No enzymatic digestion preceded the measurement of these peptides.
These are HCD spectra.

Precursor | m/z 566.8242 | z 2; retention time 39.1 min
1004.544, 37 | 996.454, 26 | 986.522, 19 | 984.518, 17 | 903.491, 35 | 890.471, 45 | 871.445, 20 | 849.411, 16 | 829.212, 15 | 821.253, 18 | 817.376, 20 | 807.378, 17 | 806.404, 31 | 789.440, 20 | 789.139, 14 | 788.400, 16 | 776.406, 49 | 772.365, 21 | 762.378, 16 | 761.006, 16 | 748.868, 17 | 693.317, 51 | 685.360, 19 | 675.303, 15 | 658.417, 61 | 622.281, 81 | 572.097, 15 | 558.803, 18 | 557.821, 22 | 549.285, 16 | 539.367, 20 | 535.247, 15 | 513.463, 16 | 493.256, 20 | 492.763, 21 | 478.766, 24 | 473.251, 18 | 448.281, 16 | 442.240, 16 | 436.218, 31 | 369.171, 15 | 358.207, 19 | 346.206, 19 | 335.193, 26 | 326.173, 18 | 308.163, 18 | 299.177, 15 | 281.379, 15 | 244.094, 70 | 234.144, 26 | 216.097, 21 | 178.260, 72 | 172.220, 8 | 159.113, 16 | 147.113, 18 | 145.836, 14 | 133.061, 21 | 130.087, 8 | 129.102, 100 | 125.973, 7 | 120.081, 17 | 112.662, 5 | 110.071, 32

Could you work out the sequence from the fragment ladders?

In neutral form, the 2+ precursor at m/z 566.8242 has a mass of 1131.634 Da.

y-ion ladder, read starting at the C-terminus, from H2O plus a proton (19.018):
y1 147.113: +128.095 = K
y2 234.144: +87.031 = S
y3 335.193: +101.049 = T
y4 448.281: +113.088 = L/I
y6 658.417: +210.136 = a gap that may be L/I + P (this step gives no order)
y7 789.440: +131.023 = M
y8 903.491: +114.051 = N
y9 1004.544: +101.053 = T
Last y -> MH+ (whole peptide): 128.10 = K

b series from the N-terminal end, starting value H+ (1.007):
b ion 685.360: +684.353 = a gap (residues unknown)
b ion 986.522: +301.162 = a gap (residues unknown)
What remains between the final b ion and the whole peptide (MH+, less water)? 128.11 = K

Sequence with mass gaps: KTNM{210.136}LTSK. Mass does not tell L from I, so L stands for either.

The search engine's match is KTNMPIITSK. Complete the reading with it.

Gap 210.136 -> PI (210.137)
Peptide mass: 1131.632 Da (calculated).

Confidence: 99%
Assigned peaks:
y1-18	129.102
y1-17	130.087
y1	147.113
y2	234.144
y3	335.193
y4	448.281
precursor-18(2+)	557.821
y6	658.417
b6	685.360
y7	789.440
y8	903.491
b9	986.522
y9	1004.544